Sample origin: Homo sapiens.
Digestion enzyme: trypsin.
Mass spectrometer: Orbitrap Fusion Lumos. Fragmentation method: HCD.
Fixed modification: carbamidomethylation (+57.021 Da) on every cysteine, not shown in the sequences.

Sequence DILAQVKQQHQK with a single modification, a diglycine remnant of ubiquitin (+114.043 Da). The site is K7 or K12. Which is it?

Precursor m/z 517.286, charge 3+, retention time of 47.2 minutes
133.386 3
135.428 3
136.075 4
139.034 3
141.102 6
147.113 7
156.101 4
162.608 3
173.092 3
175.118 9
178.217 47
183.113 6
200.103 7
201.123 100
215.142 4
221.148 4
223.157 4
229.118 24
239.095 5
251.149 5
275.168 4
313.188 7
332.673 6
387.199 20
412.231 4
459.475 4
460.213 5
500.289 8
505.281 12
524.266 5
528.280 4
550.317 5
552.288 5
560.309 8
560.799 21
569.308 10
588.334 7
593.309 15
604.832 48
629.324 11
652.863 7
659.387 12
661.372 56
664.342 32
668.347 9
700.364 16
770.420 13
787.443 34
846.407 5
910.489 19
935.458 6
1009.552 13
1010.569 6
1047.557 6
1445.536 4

The modification is located at K7, i.e. DILAQVK(gg)QQHQK. The ions y1 at 147.113, y5 at 668.347 and b8 at 1010.569 fit K7 and not K12.

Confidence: 0.99
Ions assigned: a2 (201.123) | y10^2 (661.372) | y9^2 (604.832) | b2 (229.118) | y6 (910.489) | y7 (1009.552) | y7^2 (505.281) | y8^2 (569.308) | y5 (668.347) | int. LAQ (313.188) | y1 (147.113) | int. AQ (200.103) | y10-NH3^2 (652.863) | b8 (1010.569) | b5-NH3 (524.266) | y3 (412.231) | y2 (275.168)